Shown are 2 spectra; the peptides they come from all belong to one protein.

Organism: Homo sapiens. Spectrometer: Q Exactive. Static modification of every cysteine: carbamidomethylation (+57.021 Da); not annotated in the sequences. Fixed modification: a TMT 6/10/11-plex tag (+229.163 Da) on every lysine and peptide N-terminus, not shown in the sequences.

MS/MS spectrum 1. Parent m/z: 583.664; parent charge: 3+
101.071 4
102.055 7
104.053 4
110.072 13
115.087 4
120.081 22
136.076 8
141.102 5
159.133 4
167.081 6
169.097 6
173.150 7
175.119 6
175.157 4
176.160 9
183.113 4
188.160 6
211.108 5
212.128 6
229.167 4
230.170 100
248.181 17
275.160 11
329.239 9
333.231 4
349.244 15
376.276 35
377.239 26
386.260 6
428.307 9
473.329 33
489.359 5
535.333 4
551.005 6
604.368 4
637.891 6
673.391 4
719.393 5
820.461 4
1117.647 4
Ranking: {"FPKFS[+79.9663]MPK": "99%"}
Fragment assignments: 104.05 M immonium | 120.08 F immonium | 230.17 tag ion | 349.24 a1 | 376.28 y1 | 377.24 b1 | 473.33 y2 | 551.01 p-98^3 | 604.37 y3 | 637.89 y7-98^2 | 673.39 y4-98 | 820.46 y5-98

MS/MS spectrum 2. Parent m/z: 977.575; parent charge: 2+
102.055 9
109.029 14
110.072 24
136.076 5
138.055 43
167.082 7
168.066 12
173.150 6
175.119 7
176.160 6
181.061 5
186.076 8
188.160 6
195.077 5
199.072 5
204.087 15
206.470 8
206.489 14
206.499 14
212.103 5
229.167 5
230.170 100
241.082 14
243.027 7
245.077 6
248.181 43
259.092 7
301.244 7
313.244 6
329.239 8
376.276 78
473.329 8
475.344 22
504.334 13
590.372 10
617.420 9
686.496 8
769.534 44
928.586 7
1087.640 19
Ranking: {"VKT[+79.9663]PEMIIQK": "99%"}
Fragment assignments: 102.06 E immonium | 230.17 tag ion | 301.24 a1 | 329.24 b1 | 376.28 y1 | 504.33 y2 | 617.42 y3 | 686.50 b2 | 769.53 b3-98 | 928.59 p-98^2 | 1087.64 y7

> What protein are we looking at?
Neuroblast differentiation-associated protein AHNAK (AHNAK, Q09666).